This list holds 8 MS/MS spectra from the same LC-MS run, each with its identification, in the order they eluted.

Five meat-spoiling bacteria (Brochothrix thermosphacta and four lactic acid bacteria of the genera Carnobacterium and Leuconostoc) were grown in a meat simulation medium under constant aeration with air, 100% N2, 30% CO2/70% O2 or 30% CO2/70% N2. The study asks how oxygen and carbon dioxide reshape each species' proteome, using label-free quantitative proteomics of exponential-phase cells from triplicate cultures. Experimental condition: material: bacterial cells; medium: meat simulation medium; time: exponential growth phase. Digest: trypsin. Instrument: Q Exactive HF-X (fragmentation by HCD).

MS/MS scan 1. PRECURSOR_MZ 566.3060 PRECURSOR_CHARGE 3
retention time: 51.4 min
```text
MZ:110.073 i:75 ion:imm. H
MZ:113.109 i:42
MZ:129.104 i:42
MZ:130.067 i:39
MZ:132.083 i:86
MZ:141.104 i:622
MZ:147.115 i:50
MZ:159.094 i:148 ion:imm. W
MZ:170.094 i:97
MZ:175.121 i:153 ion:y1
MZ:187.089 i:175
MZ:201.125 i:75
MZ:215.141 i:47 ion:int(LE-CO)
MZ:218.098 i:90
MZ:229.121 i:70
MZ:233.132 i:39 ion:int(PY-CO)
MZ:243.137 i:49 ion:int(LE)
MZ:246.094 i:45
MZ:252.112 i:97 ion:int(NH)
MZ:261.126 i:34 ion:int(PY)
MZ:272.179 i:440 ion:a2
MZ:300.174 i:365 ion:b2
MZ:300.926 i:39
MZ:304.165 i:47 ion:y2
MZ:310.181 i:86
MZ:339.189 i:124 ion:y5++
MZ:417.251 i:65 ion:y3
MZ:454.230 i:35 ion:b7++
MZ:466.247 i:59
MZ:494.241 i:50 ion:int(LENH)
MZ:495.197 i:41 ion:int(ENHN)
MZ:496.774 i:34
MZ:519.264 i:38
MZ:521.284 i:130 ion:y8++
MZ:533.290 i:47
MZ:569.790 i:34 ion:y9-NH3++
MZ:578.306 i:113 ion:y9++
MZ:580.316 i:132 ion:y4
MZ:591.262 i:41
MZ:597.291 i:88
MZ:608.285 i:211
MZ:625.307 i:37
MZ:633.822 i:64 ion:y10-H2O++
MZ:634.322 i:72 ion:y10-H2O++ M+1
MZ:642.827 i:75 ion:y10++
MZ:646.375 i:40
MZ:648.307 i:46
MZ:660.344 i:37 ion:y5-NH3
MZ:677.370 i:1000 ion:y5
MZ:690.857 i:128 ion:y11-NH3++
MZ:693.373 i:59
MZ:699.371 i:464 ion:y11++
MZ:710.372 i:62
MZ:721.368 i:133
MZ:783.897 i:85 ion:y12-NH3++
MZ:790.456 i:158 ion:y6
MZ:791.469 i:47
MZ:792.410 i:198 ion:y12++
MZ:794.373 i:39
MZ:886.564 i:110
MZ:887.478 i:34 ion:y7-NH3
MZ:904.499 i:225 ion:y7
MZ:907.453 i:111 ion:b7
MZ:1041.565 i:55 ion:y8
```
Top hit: LWLENHNIPYIER (very strong)
Modifications: none
Share of listed intensity explained: 65%
Cleavages seen: 12 of 12
Order not shown by the fragments: none

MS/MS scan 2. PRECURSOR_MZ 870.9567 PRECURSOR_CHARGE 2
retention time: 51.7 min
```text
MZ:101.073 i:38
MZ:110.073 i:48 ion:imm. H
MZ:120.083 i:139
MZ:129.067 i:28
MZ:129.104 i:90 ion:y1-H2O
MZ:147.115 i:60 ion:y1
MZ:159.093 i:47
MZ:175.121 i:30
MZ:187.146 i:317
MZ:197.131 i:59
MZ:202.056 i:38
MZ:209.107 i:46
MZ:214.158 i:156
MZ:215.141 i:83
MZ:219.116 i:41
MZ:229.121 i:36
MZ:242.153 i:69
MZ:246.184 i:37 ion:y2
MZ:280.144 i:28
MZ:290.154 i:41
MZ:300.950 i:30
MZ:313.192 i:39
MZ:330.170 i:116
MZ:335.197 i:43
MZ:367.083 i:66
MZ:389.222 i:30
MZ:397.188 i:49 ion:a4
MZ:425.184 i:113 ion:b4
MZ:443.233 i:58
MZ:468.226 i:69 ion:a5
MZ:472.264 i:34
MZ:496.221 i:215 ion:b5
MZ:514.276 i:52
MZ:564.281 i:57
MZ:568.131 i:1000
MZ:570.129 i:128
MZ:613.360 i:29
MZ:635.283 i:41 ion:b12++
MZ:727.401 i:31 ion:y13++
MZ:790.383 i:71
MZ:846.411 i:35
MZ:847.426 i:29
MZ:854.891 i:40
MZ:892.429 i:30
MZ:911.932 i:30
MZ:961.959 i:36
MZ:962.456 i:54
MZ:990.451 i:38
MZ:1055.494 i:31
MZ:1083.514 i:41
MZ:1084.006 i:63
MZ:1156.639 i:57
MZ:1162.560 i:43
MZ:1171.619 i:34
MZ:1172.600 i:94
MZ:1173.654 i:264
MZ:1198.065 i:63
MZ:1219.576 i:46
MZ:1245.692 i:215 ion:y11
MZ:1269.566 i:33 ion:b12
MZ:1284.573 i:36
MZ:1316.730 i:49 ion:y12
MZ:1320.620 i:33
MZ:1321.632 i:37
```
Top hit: SEAHAPMSTEIDLLVK (strong)
Modifications: none
Share of listed intensity explained: 20%
Cleavages seen: 6 of 15
Source protein: Valine--tRNA ligase (valS, A0AB35FX62)
Order not shown by the fragments: S1-A3, P6-D12

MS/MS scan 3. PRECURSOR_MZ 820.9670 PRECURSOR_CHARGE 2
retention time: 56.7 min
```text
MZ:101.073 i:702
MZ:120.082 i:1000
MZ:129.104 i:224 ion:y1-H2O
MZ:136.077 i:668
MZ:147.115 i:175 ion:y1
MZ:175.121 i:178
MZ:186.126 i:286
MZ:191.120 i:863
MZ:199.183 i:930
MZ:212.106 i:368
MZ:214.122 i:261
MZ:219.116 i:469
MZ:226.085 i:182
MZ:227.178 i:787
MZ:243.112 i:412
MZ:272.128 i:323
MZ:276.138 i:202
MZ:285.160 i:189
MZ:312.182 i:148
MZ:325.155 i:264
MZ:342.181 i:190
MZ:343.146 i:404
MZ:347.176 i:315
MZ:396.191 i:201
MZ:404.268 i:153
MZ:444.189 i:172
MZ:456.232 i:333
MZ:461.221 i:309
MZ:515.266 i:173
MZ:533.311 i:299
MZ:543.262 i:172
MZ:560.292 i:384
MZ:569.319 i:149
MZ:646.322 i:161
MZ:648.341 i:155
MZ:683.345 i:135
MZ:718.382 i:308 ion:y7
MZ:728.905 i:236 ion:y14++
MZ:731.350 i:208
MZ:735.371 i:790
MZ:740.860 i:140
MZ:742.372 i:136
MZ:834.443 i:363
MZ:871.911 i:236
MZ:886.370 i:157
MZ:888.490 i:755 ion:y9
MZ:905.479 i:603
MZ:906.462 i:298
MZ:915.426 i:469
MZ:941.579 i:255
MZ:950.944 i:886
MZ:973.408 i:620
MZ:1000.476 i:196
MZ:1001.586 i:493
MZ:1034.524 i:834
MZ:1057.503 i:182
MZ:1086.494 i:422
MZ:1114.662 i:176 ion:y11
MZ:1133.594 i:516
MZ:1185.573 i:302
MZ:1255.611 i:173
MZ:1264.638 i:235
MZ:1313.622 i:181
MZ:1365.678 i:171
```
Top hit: LAPNMLIGLGTNGEIK (strong)
Modifications: none
Share of listed intensity explained: 8%
Cleavages seen: 5 of 15
Source protein: Acetyltransferase (KII88_07050, A0AB35G0K4)
Order not shown by the fragments: L1-A2, P3-M5, G8-L9, G10-I15

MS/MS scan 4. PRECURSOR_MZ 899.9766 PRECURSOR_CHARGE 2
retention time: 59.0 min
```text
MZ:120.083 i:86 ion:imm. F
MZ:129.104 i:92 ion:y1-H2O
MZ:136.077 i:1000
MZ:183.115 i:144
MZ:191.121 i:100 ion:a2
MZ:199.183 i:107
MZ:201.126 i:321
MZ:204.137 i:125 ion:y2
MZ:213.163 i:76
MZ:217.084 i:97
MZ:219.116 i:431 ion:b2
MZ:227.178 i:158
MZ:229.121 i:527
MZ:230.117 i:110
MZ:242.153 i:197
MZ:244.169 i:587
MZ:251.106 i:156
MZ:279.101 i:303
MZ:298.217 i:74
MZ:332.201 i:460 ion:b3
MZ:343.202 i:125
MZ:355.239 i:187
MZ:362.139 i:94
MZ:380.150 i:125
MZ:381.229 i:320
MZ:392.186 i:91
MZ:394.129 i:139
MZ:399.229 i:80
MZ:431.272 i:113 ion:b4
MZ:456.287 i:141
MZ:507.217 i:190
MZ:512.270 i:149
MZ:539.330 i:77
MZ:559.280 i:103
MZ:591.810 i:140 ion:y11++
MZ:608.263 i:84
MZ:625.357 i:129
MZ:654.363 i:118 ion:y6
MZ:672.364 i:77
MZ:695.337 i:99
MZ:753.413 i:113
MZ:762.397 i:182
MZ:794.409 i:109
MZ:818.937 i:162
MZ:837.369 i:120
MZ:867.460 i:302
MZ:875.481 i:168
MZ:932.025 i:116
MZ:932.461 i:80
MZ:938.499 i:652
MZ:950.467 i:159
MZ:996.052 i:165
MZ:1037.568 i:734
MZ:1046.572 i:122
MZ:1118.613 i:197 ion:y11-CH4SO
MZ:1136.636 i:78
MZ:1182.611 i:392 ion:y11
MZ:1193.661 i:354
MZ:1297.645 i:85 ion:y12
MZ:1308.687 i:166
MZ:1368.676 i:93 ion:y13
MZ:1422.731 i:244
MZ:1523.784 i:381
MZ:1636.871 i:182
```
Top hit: AFIVADPGM[+15.9949]VQFGFVGK (strong)
Modifications: oxidation on M9
Share of listed intensity explained: 19%
Cleavages seen: 7 of 16
Source protein: Aldehyde-alcohol dehydrogenase (adhE, A0AB35G039)
Order not shown by the fragments: A1-F2, P7-Q11, F12-V15, G16-K17
Likely co-fragmented peptide: LDYDTTGALLLTNDGVVANQLMHPK (3+), giving 229.121 = b2, 244.169 = y2, 381.229 = y3, 392.186 = b3, 507.217 = b4, 512.270 = y4, 608.263 = b5, 625.357 = y5, 753.413 = y6, 837.369 = b8, 867.460 = y7, 938.499 = y8, 1037.568 = y9, 1136.636 = y10, 1193.661 = y11, 1308.687 = y12, 1422.731 = y13, 1523.784 = y14, 1636.871 = y15

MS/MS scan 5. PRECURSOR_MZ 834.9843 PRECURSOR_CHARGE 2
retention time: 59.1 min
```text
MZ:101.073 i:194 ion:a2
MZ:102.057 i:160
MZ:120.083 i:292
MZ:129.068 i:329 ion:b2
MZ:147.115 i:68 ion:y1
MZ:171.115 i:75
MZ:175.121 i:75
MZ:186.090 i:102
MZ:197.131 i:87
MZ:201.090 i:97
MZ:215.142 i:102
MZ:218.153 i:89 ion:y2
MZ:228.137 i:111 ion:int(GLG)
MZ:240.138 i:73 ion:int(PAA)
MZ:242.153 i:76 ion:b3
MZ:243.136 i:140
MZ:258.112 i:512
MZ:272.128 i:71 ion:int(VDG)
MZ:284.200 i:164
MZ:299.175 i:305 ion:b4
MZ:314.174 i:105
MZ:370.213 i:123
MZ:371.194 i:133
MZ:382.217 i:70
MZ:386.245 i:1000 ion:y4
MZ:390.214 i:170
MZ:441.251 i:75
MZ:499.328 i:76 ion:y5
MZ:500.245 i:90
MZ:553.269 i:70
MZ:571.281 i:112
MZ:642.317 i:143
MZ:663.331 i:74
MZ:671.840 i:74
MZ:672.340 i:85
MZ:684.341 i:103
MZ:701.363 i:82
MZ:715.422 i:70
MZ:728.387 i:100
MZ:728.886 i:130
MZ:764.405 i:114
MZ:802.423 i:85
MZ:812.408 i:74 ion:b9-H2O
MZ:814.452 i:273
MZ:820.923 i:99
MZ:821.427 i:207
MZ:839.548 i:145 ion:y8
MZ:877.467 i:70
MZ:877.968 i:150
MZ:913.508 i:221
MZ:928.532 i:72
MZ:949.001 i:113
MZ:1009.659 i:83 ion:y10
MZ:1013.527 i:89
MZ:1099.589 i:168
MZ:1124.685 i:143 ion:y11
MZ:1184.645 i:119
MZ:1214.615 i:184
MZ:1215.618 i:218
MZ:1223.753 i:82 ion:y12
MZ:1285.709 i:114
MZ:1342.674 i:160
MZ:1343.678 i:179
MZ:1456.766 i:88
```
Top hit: AGLGM[+15.9949]VDGIVQLIPAAK (very strong)
Modifications: oxidation on M5
Share of listed intensity explained: 32%
Cleavages seen: 11 of 16
Order not shown by the fragments: A1-G2, G8-I9, V10-L12, P14-A15

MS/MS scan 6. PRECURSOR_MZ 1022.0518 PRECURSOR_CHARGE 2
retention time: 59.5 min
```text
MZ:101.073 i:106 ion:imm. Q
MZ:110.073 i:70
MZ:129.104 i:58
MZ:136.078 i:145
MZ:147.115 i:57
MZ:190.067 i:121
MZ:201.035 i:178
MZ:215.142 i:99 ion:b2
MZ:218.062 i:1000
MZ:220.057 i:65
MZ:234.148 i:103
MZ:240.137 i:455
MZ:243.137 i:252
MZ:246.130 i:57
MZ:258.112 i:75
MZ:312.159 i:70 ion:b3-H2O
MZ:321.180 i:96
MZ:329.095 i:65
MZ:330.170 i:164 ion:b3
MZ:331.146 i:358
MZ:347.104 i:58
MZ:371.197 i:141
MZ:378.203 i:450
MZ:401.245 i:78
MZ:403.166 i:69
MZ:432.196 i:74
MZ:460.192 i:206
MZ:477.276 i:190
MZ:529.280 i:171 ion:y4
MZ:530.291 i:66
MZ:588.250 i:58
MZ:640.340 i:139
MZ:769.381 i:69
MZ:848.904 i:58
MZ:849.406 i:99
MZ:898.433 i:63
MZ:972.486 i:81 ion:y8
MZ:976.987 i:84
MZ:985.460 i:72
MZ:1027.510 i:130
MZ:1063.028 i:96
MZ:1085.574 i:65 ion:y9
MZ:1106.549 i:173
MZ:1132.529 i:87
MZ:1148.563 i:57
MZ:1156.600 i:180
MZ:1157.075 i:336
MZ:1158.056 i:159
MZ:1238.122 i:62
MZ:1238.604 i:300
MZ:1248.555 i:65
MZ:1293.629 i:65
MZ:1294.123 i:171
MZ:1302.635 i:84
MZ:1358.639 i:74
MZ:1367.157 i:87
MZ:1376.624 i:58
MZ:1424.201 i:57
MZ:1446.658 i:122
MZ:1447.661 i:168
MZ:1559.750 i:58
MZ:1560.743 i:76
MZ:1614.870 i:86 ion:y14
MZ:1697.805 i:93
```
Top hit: LTDVPFTLAIDTNIPQER (strong)
Modifications: none
Share of listed intensity explained: 10%
Cleavages seen: 6 of 17
Order not shown by the fragments: L1-T2, P5-A9, D11-I14, P15-R18

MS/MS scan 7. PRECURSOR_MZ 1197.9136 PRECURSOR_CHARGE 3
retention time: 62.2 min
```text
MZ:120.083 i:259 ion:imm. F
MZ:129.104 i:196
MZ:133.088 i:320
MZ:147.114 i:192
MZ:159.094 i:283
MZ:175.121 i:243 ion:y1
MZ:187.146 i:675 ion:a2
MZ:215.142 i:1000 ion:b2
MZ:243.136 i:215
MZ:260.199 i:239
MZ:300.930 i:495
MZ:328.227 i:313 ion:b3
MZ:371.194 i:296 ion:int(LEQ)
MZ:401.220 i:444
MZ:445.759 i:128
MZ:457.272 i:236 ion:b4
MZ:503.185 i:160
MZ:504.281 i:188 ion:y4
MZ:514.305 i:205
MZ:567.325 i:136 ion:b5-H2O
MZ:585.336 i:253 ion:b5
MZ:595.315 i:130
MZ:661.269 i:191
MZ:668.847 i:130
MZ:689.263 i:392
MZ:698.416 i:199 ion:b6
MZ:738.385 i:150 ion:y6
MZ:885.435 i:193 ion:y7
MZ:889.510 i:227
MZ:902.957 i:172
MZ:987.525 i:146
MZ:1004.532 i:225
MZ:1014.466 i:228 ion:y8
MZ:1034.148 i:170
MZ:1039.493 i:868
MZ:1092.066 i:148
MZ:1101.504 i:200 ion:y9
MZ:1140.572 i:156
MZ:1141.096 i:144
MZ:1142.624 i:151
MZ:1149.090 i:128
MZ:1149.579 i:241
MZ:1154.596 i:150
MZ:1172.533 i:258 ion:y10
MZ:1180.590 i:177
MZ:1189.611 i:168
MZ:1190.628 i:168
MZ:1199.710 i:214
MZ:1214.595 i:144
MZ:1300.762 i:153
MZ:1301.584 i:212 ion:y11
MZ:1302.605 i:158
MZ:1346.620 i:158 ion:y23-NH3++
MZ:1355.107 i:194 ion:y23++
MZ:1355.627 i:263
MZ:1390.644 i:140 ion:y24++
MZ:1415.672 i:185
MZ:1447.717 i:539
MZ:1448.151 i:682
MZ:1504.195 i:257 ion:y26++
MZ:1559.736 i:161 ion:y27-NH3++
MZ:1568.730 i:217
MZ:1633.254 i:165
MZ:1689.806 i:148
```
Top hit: TLLEQINATEEQVNHNDDLLEASEM[+15.9949]SFSELR (strong)
Modifications: oxidation on M25
Share of listed intensity explained: 37%
Cleavages seen: 15 of 30
Order not shown by the fragments: T1-L2, T9-L20, S26-F27, S28-L30

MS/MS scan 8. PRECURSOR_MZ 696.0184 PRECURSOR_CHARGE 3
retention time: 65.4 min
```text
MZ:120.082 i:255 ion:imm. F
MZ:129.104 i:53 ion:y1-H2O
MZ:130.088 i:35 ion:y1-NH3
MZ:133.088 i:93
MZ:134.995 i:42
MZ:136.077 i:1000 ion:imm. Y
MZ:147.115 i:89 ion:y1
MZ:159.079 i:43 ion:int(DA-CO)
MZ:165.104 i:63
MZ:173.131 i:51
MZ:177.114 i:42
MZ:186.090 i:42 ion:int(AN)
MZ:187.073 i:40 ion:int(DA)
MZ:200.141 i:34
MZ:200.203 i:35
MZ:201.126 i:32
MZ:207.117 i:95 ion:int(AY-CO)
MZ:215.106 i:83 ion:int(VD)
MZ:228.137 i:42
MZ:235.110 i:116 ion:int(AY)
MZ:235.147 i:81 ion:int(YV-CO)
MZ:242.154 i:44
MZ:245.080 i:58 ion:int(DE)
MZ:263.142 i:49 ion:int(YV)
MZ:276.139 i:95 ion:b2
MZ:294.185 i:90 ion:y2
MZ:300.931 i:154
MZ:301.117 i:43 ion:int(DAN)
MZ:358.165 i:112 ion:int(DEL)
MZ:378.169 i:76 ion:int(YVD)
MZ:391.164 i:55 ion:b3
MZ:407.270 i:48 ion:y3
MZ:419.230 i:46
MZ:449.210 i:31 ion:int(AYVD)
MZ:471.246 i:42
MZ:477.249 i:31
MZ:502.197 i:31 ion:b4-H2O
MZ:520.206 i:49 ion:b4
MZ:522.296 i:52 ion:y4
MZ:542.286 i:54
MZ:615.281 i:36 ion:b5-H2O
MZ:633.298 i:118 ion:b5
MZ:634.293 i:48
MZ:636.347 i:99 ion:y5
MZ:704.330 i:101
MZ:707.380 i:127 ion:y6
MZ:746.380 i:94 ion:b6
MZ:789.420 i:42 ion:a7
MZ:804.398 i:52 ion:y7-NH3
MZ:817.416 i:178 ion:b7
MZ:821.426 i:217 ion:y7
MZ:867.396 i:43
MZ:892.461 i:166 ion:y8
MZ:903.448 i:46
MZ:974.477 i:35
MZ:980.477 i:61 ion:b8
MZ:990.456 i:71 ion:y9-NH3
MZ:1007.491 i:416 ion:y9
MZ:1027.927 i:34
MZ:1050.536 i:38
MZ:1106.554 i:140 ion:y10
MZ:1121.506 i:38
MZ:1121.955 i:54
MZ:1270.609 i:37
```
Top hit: FQDELIAYVDANANDLFK (very strong)
Modifications: none
Share of listed intensity explained: 78%
Cleavages seen: 16 of 17
Order not shown by the fragments: F1-Q2